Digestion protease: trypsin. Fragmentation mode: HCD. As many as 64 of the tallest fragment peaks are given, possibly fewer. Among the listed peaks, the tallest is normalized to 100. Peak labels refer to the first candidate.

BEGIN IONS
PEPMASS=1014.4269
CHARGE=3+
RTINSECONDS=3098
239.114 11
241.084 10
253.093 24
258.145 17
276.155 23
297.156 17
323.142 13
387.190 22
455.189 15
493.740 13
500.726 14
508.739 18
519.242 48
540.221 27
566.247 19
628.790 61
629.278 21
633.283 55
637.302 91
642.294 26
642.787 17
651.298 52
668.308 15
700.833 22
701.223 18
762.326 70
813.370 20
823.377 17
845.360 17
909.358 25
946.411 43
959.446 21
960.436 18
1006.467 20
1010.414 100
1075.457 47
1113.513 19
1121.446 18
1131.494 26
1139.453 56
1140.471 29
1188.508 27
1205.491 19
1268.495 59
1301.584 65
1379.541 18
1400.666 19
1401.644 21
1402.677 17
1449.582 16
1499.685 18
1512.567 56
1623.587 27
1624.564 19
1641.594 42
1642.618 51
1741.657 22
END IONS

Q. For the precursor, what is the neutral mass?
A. Take the m/z, subtract 1.00728, multiply what remains by 3, and you get 3040.259 Da.

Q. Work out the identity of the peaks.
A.
  276.155 y2 +EK
  519.242 y4 +NE
  633.283 y5 +N
  762.326 y6 +E
  909.358 y7 +M[Oxidation]
  455.189 y7^2
  1010.414 y8 +T
  1139.453 y9 +E
  1268.495 y10 +E
  1512.567 y12 +DE
  1641.594 y13 +E
  540.221 b4
  668.308 b5 +K
  959.446 b7 +YQ
  508.739 b8^2 +G
  1131.494 b9 +D
  566.247 b9^2
  1188.508 b10 +G
  1301.584 b11 +I
  651.298 b11^2
  1400.666 b12 +V
  700.833 b12^2
  1140.471 b19^2
  258.145 y2-18
  387.190 y3-18
  845.360 y7-64
  946.411 y8-64
  1075.457 y9-64
  1121.446 y9-18
  1379.541 y11-18
  1623.587 y13-18
  1624.564 y13-17
  813.370 b6-18
  642.294 b11-18^2
  642.787 b11-17^2
  239.114 TH internal
  253.093 HD internal

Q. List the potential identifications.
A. WTHDKYQGDGIVEDEEETM[Oxidation]ENNEEK
Confidence: 0.98

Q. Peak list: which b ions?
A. b4, b5, b7, b8, b9, b10, b11, b12 and b19.

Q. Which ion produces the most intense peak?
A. What appears at m/z 1010.414 is y8, namely the last 8 residues (TMENNEEK), charge 1+.

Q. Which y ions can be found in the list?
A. y2, y4, y5, y6, y7, y8, y9, y10, y12 and y13.

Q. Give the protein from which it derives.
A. Bcl-2-associated transcription factor 1 (BCLAF1, Q9NYF8), residues 887 to 911.